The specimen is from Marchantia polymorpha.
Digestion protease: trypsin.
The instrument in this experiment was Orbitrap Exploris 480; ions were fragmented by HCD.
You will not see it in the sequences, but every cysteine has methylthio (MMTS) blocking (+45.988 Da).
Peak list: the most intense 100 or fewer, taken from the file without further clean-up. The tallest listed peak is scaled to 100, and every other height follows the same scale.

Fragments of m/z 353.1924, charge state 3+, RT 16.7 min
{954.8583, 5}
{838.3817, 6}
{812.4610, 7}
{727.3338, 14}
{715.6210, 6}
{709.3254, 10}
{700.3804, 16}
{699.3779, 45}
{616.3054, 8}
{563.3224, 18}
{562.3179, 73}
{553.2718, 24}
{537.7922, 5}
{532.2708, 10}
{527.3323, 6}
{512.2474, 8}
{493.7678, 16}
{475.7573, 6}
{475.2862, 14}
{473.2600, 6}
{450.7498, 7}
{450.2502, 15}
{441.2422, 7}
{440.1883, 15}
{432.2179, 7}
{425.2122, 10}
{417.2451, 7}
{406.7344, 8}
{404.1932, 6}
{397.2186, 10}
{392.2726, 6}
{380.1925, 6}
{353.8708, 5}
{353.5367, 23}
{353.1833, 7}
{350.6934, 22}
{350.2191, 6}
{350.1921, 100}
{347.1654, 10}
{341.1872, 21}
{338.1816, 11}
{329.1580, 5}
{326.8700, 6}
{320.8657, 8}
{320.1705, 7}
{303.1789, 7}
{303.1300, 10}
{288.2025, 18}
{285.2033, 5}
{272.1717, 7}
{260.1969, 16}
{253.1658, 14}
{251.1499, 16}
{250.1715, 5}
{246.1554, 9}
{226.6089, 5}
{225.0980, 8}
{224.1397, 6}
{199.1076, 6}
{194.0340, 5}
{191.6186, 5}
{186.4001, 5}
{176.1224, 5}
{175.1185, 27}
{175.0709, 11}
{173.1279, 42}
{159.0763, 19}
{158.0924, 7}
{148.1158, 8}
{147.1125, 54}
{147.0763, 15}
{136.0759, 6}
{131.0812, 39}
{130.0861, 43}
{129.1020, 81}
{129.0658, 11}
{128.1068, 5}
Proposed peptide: ASSLHSSQLK
Estimated confidence: 99%
Molecular formula: C44H76N14O16 | Calculated mass: 1056.5564 Da | From protein: CP-type G domain-containing protein (AXG93_4697s1010, A0A176VR49) | Location: 472-481 | Organism: Marchantia polymorpha | Observed mass: 1056.555 Da
Assignments: 350.1921 = y6(2+); 129.1020 = y1-H2O; 562.3179 = y5; 147.1125 = y1; 699.3779 = y6; 130.0861 = y1-NH3; 131.0812 = a2; 350.6934 = y6(2+) isotope; 159.0763 = b2; 563.3224 = y5 isotope; 700.3804 = y6 isotope; 260.1969 = y2; 493.7678 = y9(2+); 251.1499 = internal-LH; 440.1883 = internal-HSSQ; 147.0763 = internal-SS-CO; 450.2502 = y8(2+); 475.2862 = y4; 175.0709 = internal-SS; 338.1816 = internal-SLH; 303.1300 = internal-SSQ; 425.2122 = internal-SSLH; 406.7344 = y7(2+); 148.1158 = y1 isotope; 225.0980 = internal-HS; 812.4610 = y7; 450.7498 = y8(2+) isotope; 441.2422 = y8-H2O(2+); 320.1705 = internal-SLH-H2O